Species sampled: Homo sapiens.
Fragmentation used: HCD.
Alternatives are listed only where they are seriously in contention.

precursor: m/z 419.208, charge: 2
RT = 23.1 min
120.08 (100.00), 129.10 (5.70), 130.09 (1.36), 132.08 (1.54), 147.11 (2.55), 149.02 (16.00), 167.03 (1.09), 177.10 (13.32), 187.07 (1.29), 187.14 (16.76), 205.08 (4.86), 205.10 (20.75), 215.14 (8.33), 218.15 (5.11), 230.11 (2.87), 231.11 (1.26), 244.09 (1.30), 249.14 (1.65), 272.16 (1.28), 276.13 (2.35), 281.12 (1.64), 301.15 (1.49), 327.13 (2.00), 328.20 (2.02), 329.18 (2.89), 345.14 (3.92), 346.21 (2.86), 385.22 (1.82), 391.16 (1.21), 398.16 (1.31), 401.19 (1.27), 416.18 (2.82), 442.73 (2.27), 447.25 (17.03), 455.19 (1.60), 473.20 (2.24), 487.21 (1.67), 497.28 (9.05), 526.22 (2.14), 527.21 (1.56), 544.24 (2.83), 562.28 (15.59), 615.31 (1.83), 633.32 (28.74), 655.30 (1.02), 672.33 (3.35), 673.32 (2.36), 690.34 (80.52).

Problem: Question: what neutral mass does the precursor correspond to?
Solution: A neutral mass of 836.401 Da follows from (m/z − 1.00728) × 2.

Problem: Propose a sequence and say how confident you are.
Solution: FGADTQAK
Reliability: 99%

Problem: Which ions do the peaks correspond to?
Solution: 120.08: imm F, 690.34: y7, 633.32: y6, 205.10: b2, 447.25: y4, 562.28: y5, 177.10: a2, 129.10: y1-H2O, 218.15: y2, 345.14: int DTQ, 672.33: y7-H2O, 329.18: y3-NH3, 230.11: int TQ, 346.21: y3, 416.18: int ADTQ, 147.11: y1, 276.13: b3, 328.20: y3-H2O, 327.13: int DTQ-H2O, 615.31: y6-H2O, 301.15: int TQA, 130.09: y1-NH3, 244.09: int GAD, 187.07: int AD, 391.16: b4

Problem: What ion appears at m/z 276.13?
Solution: Identity of m/z 276.13: b3 - the first 3 residues (FGA), charge 1+.

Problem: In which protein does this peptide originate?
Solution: Ankyrin repeat and SOCS box protein 9 (ASB9, Q96DX5), residues 221 to 228.

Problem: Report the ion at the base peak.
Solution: m/z 120.08, ion imm F, the immonium ion of phenylalanine.